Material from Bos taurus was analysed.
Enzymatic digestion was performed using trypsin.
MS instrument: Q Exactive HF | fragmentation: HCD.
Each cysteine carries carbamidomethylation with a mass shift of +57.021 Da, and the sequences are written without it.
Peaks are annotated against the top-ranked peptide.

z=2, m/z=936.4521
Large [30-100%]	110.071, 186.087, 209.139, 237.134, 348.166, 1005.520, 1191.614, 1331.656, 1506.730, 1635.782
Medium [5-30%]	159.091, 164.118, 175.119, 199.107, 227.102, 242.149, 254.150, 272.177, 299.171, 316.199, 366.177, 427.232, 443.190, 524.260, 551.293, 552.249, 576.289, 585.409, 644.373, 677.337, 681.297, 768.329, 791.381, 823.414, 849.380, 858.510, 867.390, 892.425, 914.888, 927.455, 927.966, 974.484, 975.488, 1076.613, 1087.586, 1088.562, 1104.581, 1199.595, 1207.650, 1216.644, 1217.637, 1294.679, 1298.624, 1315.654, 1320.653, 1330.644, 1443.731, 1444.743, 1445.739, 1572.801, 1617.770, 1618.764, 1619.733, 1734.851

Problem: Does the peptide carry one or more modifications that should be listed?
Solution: No, none to report.

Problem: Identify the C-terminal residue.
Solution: Residue: arginine (R).

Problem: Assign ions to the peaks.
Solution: y1 (175.119) | y5 (576.289) | y6 (677.337) | y7 (791.381) | y8 (892.425) | y9 (1005.520) | y10 (1104.581) | y11 (1191.614) | y12 (1320.653) | y13 (1506.730) | y14 (1635.782) | y15 (1734.851) | b2 (237.134) | b3 (366.177) | b4 (552.249) | b5 (681.297) | b6 (768.329) | b7 (867.390) | y14-H2O (1617.770) | y14-NH3 (1618.764) | b3-H2O (348.166) | b7-H2O (849.380) | a2 (209.139) | a4 (524.260) | prec-H2O^2 (927.455) | imm H (110.071) | imm W (159.091)

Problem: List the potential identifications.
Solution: HVEWESVLTNTAGCLR [near certain]

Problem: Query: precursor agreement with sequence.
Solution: The mass error is -5.3 ppm, as the calculated m/z is 936.4571.